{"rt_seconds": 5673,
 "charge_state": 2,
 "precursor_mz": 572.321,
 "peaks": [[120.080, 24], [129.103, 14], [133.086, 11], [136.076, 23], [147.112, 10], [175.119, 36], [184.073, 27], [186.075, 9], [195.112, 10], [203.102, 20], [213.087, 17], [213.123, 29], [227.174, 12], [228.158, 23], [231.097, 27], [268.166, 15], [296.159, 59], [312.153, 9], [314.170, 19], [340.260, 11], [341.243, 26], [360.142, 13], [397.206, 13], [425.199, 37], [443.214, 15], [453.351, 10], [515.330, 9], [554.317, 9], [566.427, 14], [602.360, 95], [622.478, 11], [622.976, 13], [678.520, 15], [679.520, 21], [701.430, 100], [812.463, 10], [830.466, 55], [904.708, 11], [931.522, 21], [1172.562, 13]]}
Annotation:
* 175.119 = y1+ +R
* 515.330 = y4+ +NLL
* 602.360 = y5+ +S
* 701.430 = y6+ +V
* 830.466 = y7+ +E
* 931.522 = y8+ +T
* 213.123 = b2+ +[+27.9949]-LA
* 314.170 = b3+ +T
* 443.214 = b4+ +E
* 812.463 = y7-H2O+
* 195.112 = b2-H2O+
* 296.159 = b3-H2O+
* 425.199 = b4-H2O+
* 203.102 = internal TE-CO
* 213.087 = internal TE-H2O
* 227.174 = internal LL
* 231.097 = internal TE
Top candidate: [+27.9949]-LATEVSNLLR
Confidence: probable, 90%
Modified residues: formylation on the N-terminus; Molecular formula: C49H86N14O17; Share of listed intensity explained: 63%; Backbone bonds with an ion: 6 of 9; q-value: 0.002; Neutral mass: 1142.627 Da

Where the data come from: Sample conditions: organism: Undaria pinnatifida; medium: Provasoli enriched seawater; extract: acid-extracted histones, in-gel trypsin digest; method: Orbitrap Astral, data-dependent acquisition. enzyme=trypsin. Tandem mass spectra were obtained by HCD.